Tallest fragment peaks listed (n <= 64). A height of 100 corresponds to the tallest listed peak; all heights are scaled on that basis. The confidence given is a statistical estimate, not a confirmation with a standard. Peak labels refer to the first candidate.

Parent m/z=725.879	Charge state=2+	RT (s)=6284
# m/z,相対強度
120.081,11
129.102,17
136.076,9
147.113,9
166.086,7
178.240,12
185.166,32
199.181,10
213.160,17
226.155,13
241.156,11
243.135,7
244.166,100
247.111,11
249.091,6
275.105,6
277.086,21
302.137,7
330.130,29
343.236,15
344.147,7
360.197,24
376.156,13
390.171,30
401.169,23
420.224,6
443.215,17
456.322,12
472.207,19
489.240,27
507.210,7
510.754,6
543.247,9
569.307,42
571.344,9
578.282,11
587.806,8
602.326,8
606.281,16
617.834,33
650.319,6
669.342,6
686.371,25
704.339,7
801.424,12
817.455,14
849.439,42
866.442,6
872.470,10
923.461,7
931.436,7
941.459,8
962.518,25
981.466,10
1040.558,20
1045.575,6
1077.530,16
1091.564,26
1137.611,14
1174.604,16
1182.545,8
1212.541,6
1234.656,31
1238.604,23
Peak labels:
m/z 129.102: y1-H2O
m/z 136.076: immonium Y
m/z 147.113: y1
m/z 185.166: a2
m/z 213.160: b2
m/z 226.155: y2-H2O
m/z 244.166: y2
m/z 343.236: y3
m/z 344.147: internal-N[+0.9840]DI
m/z 360.197: b3
m/z 376.156: internal-VM[+15.9949]E
m/z 390.171: internal-M[+15.9949]EL
m/z 443.215: internal-N[+0.9840]DIV
m/z 456.322: y4
m/z 489.240: b4
m/z 507.210: internal-LYN[+0.9840]D
m/z 571.344: y5
m/z 602.326: b5
m/z 669.342: y11 2+
m/z 686.371: y6
m/z 849.439: y7
m/z 962.518: y8
m/z 1091.564: y9
m/z 1174.604: y10-CH4SO
m/z 1238.604: y10
Match: IVM[+15.9949]ELYN[+0.9840]DIVPK 99%
Modifications: oxidation on M3 and deamidation on N7
Monoisotopic mass: 1449.7425 Da
Explained intensity: 51%
Backbone bonds with an ion: 11 of 11
Neutral mass: 1449.743 Da

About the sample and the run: The material is from Caenorhabditis elegans. Conditions of this sample: material: whole body; genotype: wild type; treatment: Escherichia coli OP50 (control); time: 12 h post L4 (young adult); medium: peptone-free medium plates. Digestion of the proteins employed trypsin. The peptide ions were fragmented by HCD; the mass spectrometer was Orbitrap Fusion Lumos.